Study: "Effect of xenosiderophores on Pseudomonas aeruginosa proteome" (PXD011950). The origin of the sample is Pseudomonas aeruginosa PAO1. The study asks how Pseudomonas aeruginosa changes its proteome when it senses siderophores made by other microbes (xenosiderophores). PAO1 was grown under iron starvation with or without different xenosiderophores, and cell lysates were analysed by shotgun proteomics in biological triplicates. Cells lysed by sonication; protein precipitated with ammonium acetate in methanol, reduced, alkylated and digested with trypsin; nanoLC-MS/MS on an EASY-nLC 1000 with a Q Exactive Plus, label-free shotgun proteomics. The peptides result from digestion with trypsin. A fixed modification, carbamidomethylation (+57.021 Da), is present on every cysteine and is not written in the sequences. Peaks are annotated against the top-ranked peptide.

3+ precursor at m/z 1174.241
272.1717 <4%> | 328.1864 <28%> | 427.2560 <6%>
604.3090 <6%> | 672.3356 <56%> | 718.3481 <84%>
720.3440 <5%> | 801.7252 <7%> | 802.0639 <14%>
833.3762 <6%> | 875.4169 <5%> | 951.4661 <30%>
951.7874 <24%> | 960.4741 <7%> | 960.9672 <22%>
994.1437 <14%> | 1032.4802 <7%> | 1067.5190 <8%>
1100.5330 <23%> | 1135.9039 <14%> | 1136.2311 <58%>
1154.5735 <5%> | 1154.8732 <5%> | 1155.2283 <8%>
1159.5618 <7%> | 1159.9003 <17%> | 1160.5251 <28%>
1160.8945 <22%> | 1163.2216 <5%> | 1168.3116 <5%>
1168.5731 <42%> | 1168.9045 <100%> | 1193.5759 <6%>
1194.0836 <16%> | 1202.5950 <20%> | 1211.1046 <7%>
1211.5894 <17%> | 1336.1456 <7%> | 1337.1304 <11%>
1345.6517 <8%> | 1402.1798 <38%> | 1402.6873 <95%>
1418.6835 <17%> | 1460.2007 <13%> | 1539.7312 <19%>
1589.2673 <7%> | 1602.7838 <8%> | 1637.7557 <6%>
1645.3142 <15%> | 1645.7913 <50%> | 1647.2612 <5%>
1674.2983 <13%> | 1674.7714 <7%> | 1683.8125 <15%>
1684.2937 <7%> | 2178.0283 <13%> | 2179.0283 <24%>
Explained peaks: [(328.1864, "b3"), (427.2560, "b4"), (604.3090, "y6"), (672.3356, "y13^2"), (718.3481, "y7"), (833.3762, "y8"), (875.4169, "y17^2"), (951.4661, "y19-18^2"), (960.4741, "y19^2"), (1100.5330, "y11"), (1135.9039, "y33^3"), (1168.5731, "precursor-17^3"), (1168.9045, "precursor-17^3 isotope"), (1193.5759, "y24-17^2"), (1194.0836, "y24-17^2 isotope"), (1202.5950, "b23-17^2"), (1211.1046, "b23^2"), (1336.1456, "b26-17^2"), (1402.1798, "b27^2"), (1402.6873, "b27^2 isotope"), (1645.3142, "b32^2"), (1674.7714, "y16-18"), (2178.0283, "b21"), (2179.0283, "b21 isotope")]
Candidate: DVLVNEYGVEGGRVNAVGYGESRPVADNATAEGR
Probability correct: 90%
Could also be: none found
PTMs: none
Elemental formula: C148H234N46O54
Calculated mass: 3519.6979 Da
Bond coverage: 11 of 33
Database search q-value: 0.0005
Observed mass: 3519.701 Da
Residues whose order the peaks leave open: V2-L3, N5-N15, A16-V17, G18-E21, S22-R23, P24-A26, A29-E32, G33-R34